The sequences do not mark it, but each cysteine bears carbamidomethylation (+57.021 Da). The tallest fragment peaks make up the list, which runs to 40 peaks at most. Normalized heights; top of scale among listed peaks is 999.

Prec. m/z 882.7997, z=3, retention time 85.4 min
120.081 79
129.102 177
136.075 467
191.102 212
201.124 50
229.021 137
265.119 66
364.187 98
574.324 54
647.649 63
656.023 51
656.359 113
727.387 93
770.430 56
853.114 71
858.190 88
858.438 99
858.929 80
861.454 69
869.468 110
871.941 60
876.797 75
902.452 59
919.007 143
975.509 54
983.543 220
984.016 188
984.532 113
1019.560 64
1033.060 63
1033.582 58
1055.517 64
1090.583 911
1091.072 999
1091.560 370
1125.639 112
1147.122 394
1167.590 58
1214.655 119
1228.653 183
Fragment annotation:
1090.583  b19 2+
136.075  imm(Y)
1147.122  b20 2+
983.543  b17 2+
191.102  y2
1228.653  b21 2+
919.007  b16 2+
1125.639  b9
869.468  b15 2+
876.797  prec-H2O 3+
265.119  int(YT)
1033.060  b18 2+
770.430  b13 2+
201.124  int(TV)
Putative peptide: KIWAREILDSRGNPTVEVDLYTA (confidence 90%)
Mods: none | Elemental formula: C118H188N32O37 | Theoretical neutral mass: 2645.3813 Da | Mass error: -1.5 ppm | Explained intensity: 47% | Backbone bonds with an ion: 9 of 22 | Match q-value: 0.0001 | Species: Homo sapiens | Precursor neutral mass: 2645.377 Da | Residues whose order the peaks leave open: K1-D9, S10-N13, P14-T15, T22-A23

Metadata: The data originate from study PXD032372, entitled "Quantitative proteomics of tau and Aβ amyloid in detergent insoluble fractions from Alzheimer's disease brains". Sample origin: Homo sapiens. Experimental condition: material: frontal cortex; clinical group: Alzheimer's disease. The enzyme used for digestion was Lys-N. The instrument in this experiment was Orbitrap Eclipse; ions were fragmented by HCD.